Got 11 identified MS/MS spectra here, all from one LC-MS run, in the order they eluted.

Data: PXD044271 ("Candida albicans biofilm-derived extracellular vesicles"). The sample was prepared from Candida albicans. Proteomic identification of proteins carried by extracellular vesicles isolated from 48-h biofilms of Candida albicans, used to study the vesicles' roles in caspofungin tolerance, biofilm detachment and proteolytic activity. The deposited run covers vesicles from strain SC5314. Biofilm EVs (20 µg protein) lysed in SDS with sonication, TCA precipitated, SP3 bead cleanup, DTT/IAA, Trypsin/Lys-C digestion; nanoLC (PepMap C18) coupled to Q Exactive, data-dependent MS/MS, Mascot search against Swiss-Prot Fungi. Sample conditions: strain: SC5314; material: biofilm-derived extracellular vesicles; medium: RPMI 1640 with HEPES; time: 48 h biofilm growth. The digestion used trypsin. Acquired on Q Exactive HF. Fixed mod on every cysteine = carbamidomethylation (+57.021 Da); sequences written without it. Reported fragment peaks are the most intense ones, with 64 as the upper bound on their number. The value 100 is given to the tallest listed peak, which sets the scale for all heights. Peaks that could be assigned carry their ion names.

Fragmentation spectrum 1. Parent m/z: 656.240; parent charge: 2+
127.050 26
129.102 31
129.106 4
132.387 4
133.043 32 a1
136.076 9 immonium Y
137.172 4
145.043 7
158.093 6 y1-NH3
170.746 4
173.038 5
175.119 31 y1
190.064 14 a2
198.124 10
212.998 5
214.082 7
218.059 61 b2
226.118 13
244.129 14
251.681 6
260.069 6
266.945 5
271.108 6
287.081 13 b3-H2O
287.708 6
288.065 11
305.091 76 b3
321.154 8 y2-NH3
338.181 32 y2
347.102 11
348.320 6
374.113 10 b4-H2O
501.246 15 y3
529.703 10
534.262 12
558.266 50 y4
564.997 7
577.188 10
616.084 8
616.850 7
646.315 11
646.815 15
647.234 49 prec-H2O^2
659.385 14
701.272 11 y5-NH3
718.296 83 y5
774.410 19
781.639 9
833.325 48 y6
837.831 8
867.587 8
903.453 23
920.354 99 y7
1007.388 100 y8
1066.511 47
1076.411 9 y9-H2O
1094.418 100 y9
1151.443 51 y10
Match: CGSSSDCGYYR
Confidence: 0.99
Other candidates: none close

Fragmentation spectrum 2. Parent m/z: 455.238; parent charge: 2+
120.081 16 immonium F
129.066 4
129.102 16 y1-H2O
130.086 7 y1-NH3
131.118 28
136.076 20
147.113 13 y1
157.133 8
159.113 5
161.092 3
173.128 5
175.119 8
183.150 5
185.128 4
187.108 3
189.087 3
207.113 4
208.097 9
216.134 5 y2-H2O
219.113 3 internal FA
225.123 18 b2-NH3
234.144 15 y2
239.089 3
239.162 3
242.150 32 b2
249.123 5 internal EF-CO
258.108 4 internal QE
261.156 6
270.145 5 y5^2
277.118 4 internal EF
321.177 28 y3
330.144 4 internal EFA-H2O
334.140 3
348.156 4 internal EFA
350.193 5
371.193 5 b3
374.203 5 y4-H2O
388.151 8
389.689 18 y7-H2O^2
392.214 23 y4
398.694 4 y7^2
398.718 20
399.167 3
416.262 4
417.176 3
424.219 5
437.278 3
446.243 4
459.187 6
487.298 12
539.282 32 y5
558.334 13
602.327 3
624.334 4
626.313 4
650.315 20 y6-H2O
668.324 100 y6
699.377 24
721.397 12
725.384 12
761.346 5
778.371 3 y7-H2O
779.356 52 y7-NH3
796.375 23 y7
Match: LQEFASSK
Confidence: 0.99
Other candidates: none close

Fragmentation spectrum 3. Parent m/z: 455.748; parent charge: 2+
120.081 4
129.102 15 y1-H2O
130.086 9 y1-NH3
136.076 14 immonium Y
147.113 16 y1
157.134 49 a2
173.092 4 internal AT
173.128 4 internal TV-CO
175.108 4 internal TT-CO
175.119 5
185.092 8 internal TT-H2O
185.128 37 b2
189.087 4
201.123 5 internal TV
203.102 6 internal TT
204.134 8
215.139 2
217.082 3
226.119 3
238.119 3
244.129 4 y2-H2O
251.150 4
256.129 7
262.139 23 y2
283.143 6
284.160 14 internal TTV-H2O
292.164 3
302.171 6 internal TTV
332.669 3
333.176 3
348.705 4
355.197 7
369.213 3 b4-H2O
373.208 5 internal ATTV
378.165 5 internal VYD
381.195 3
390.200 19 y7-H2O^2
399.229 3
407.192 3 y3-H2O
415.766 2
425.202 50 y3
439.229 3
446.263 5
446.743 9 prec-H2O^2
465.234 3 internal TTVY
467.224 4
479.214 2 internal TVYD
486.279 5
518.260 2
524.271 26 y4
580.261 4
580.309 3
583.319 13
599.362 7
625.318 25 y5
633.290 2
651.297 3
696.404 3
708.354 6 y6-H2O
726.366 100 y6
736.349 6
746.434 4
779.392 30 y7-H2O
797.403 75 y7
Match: IATTVYDK
Confidence: 0.99
Other candidates: none close

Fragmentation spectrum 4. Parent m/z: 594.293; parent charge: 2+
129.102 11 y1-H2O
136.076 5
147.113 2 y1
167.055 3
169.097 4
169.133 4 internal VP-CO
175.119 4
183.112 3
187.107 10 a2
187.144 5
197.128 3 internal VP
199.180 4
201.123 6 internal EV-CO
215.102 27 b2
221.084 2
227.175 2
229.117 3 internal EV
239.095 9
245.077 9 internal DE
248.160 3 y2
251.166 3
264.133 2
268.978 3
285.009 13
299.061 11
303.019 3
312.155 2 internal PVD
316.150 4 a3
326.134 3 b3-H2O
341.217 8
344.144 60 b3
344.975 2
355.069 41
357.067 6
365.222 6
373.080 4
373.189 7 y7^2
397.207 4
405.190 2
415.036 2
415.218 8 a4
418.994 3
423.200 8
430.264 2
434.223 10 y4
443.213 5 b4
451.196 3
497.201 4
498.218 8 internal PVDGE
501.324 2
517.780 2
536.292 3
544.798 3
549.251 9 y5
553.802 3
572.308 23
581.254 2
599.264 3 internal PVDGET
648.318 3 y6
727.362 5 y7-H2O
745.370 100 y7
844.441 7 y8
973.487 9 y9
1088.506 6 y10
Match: VDEVPVDGETK
Confidence: 0.99
Other candidates: none close

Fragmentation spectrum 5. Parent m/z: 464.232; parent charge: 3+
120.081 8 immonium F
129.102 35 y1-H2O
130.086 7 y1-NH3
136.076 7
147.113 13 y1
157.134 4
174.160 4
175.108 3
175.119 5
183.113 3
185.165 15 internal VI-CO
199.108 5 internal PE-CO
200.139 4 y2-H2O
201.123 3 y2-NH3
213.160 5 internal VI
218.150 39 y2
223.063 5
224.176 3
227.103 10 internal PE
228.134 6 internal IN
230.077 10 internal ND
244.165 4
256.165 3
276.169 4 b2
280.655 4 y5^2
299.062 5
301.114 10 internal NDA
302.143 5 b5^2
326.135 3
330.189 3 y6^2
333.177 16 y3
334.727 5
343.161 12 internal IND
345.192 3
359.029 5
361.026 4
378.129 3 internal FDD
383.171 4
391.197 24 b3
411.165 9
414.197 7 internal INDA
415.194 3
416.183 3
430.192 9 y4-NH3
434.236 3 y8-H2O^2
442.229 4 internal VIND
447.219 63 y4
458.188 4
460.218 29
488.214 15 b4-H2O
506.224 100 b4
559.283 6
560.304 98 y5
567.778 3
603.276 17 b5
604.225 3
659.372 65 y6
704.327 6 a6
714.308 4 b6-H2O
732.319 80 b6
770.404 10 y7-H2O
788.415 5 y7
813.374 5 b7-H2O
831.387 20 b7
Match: KFDDPEVINDAK
Confidence: 0.99
Other candidates: none close

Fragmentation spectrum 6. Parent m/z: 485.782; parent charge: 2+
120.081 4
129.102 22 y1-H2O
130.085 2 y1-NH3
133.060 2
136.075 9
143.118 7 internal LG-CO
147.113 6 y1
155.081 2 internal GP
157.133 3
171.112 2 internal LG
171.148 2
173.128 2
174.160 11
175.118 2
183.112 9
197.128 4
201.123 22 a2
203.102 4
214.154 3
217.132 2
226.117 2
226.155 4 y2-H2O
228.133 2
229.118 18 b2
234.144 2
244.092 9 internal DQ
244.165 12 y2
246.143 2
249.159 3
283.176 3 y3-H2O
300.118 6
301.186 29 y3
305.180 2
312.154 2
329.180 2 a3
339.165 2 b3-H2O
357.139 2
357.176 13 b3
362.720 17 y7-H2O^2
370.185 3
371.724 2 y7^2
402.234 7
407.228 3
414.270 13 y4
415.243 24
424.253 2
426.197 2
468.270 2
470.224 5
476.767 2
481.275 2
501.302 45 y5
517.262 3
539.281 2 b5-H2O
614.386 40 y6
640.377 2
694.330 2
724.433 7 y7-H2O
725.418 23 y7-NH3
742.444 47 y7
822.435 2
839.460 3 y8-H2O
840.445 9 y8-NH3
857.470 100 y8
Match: IDQISLGPK
Confidence: 0.99
Other candidates: none close

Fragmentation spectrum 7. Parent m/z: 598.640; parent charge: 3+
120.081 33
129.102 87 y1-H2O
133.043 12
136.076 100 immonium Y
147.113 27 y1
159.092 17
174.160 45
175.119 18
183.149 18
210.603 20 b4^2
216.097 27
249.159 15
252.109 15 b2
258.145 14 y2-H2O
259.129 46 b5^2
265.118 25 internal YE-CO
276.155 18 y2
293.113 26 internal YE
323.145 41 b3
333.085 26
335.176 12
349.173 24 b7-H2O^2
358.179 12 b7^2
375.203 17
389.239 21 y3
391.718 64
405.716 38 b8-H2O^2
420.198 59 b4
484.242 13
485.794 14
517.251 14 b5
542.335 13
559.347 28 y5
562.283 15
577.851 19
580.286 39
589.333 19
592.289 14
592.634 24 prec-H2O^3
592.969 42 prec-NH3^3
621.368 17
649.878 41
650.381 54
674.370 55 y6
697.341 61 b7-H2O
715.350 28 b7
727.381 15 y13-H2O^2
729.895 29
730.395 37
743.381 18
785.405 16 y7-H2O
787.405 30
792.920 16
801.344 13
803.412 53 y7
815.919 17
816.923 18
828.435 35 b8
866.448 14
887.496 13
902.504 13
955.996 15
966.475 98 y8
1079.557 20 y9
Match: HNAPPPTLYEDGLLEK
Confidence: 0.99
Other candidates: none close

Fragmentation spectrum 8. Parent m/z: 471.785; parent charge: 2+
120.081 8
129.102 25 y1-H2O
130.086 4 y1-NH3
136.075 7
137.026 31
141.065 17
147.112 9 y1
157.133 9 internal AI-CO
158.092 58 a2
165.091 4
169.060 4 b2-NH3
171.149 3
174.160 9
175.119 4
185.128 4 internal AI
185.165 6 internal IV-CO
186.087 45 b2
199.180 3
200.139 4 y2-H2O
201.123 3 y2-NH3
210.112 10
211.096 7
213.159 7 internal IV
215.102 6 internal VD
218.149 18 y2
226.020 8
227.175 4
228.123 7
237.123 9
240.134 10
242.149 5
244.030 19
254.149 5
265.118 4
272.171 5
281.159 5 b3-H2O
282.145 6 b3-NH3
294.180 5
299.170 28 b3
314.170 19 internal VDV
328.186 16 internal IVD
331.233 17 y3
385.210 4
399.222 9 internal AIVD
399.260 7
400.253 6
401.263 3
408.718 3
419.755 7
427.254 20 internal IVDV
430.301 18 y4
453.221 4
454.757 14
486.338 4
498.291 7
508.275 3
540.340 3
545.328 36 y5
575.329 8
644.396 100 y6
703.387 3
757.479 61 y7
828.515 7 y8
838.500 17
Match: NAIVDVIAK
Confidence: 0.99
Other candidates: none close

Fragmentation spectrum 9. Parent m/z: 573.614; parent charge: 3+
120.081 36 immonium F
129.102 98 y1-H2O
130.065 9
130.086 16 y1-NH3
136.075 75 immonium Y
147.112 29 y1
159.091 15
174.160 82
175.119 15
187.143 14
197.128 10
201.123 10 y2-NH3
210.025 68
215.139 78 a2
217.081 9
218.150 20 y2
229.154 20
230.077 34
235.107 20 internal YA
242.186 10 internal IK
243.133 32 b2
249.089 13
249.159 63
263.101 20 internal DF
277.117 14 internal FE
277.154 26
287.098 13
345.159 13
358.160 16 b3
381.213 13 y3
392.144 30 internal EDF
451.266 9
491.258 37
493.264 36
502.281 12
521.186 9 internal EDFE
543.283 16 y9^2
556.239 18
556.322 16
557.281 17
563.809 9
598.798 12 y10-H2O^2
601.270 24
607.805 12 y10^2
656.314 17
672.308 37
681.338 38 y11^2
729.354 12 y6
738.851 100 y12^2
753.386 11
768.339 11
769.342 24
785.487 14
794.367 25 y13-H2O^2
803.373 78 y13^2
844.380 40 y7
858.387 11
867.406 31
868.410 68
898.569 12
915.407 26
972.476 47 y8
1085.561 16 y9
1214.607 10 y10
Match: LEDFEIKDSNFYAK
Confidence: 0.99
Other candidates: none close

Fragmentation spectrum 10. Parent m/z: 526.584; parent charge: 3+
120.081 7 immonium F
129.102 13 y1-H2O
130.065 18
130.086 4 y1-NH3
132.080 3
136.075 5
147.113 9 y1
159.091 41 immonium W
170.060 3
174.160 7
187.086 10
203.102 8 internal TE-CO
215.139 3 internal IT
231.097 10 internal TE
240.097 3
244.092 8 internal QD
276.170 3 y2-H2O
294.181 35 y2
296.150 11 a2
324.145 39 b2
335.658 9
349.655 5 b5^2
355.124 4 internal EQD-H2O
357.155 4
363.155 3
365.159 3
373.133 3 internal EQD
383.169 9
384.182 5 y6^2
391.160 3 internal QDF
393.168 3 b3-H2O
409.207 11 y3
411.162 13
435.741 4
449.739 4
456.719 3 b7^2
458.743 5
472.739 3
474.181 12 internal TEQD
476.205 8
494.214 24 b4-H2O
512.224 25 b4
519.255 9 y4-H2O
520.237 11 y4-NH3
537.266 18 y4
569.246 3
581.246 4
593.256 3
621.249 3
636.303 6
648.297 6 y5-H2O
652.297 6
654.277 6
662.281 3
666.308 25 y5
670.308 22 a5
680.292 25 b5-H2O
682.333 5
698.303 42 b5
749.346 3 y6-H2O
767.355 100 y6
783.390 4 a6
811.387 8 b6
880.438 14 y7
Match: HWSTWITEQDFK
Confidence: 0.99
Other candidates: none close

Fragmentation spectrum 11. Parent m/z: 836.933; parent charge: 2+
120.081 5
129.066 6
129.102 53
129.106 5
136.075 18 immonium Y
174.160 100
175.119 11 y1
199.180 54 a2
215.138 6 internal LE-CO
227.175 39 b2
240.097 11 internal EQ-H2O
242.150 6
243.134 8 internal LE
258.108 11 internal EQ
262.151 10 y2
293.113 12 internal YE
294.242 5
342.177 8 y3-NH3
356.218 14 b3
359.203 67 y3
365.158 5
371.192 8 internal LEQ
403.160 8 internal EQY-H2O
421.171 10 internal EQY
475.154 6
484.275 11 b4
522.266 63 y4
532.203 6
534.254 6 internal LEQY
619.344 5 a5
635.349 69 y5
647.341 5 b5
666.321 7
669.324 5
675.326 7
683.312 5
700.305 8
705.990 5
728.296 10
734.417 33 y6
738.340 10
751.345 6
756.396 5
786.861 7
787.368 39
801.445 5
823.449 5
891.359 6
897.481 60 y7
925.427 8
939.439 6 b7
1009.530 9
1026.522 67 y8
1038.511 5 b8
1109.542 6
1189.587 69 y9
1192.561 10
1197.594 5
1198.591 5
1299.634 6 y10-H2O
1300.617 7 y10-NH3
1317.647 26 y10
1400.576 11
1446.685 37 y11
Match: LLEQYEYVLYPSR
Confidence: 0.99
Other candidates: none close